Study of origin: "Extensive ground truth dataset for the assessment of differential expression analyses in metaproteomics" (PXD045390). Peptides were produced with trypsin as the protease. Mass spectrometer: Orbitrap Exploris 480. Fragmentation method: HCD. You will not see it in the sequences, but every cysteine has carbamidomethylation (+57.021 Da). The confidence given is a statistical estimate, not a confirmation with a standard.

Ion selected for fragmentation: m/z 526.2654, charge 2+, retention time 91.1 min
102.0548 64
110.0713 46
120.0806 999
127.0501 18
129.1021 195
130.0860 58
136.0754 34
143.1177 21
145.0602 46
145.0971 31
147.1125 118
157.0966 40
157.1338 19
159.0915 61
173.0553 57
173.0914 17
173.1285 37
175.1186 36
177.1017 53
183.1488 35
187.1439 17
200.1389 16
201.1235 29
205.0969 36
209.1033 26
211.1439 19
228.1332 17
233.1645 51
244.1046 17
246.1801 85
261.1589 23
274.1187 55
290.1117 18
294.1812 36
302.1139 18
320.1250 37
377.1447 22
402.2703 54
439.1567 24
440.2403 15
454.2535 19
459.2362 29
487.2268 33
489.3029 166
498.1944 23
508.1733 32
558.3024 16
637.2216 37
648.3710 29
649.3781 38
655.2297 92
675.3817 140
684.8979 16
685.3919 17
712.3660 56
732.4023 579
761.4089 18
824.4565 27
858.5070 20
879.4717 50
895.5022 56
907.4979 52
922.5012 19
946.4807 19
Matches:
1. DGFGWSGVVK (prob. 99%)
Elemental formula: C49H70N12O14 | Share of listed intensity explained: 69% | Measured neutral mass: 1050.516 Da | Order not shown by the fragments: D1-G2, G7-V8
Assignments: 147.11 -> y(1), 246.18 -> y(2), 402.27 -> y(4), 489.30 -> y(5), 675.38 -> y(6), 732.40 -> y(7), 879.47 -> y(8), 440.24 -> y(8)^2, 173.06 -> b(2), 320.13 -> b(3), 377.14 -> b(4), 129.10 -> y(1)-H2O, 130.09 -> y(1)-NH3, 302.11 -> b(3)-H2O, 145.06 -> a(2), 157.10 -> int. GV, 177.10 -> int. GF-CO, 205.10 -> int. GF, 274.12 -> int. WS, 120.08 -> imm(F), 159.09 -> imm(W)
Apparently also in the isolation window: HADDSEPLSM(ox)LAFK, 3+, precursor 526.25. Ions: 209.10 -> b(2), 294.18 -> y(2), 439.16 -> b(4), 655.23 -> b(6), 712.37 -> y(6), 922.50 -> y(8)